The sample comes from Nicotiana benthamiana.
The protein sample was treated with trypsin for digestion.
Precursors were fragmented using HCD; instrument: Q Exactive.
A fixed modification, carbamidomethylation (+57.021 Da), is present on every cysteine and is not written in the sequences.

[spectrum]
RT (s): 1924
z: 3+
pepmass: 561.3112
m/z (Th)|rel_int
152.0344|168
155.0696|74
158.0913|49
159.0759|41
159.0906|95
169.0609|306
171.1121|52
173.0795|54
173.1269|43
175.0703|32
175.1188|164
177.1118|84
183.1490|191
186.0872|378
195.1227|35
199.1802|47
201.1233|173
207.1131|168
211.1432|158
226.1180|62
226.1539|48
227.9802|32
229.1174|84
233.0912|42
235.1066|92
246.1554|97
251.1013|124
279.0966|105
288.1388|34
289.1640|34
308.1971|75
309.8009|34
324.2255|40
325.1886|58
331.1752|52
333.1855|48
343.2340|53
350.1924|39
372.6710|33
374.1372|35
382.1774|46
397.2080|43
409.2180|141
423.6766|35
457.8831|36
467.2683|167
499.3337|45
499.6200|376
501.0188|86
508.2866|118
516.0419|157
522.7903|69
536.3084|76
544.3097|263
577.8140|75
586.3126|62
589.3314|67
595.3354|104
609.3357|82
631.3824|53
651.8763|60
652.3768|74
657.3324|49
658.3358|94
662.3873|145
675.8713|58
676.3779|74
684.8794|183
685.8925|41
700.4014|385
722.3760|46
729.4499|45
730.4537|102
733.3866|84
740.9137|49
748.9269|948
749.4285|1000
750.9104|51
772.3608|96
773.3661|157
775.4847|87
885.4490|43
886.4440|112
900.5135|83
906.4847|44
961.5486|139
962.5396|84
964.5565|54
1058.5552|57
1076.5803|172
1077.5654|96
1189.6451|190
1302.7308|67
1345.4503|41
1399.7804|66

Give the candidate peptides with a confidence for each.
GQPPIIDGELYRPVK (99%)

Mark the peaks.
158.09 -> a2, 169.06 -> b2-17, 186.09 -> b2, 308.20 -> PPI internal, 324.23 -> PII internal, 343.23 -> y3, 467.27 -> y12(3+), 499.33 -> y4, 499.62 -> y13(3+), 536.31 -> PPIID internal, 589.33 -> b6-17, 595.34 -> y10(2+), 651.88 -> y11(2+), 652.38 -> y11(2+) M+1, 662.39 -> y5, 700.40 -> y12(2+), 748.93 -> y13(2+), 749.43 -> y13(2+) M+1, 775.48 -> y6, 961.55 -> y8, 1058.56 -> y9-18, 1076.58 -> y9, 1189.65 -> y10, 1302.73 -> y11, 1399.78 -> y12